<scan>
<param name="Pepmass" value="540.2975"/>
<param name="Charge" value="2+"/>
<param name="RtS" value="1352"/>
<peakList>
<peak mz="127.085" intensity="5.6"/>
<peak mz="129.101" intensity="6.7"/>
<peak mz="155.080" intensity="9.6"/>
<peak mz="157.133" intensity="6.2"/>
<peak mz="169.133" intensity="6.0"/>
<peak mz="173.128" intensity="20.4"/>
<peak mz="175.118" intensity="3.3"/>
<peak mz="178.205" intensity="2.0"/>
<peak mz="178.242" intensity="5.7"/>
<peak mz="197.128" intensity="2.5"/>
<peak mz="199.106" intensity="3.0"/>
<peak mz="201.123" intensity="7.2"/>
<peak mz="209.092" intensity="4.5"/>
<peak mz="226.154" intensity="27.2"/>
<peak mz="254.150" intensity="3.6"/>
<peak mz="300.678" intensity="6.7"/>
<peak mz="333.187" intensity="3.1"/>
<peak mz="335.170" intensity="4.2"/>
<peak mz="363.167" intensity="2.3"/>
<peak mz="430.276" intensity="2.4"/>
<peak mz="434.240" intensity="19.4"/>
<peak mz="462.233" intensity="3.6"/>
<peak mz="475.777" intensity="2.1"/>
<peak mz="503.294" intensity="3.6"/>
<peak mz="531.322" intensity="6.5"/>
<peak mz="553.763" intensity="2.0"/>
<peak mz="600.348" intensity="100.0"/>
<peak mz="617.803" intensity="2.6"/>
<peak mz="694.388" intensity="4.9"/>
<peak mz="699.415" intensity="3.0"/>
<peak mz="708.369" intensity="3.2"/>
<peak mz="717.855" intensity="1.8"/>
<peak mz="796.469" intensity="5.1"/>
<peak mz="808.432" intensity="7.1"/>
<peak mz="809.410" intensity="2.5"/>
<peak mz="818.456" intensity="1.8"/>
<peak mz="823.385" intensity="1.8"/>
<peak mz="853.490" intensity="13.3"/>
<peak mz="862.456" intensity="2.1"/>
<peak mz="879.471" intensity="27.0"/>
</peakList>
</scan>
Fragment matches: y1+ +R (175.118) | y3+ +GT (333.187) | y5+ +GI (503.294) | y6+ +P (600.348) | y6++ (300.678) | y7+ +V (699.415) | y8+ +P (796.469) | y9+ +G (853.490) | y10++ +P (475.777) | b2-H2O+ (209.092) | b4-H2O+ (363.167) | b5-H2O+ (462.233) | a2+ (199.106) | PG-CO internal (127.085) | PG internal (155.080) | PV-CO internal (169.133) | PV internal (197.128) | GPV internal (254.150)
Possible identities:
1) EPGPVPGIGTR (confidence 99%)
PTMs: none
Formula: C47H78N14O15
Theoretical neutral mass: 1078.5771 Da
Explained intensity: 52%
Backbone bonds with an ion: 8 of 10
Order not shown by the fragments: G7-I8, G9-T10

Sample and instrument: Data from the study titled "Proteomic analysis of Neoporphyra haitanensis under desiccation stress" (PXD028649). The sample was obtained from Pyropia haitanensis. Enzyme used for proteolysis: trypsin. The spectra come from Orbitrap Fusion Lumos, and fragmentation was by HCD.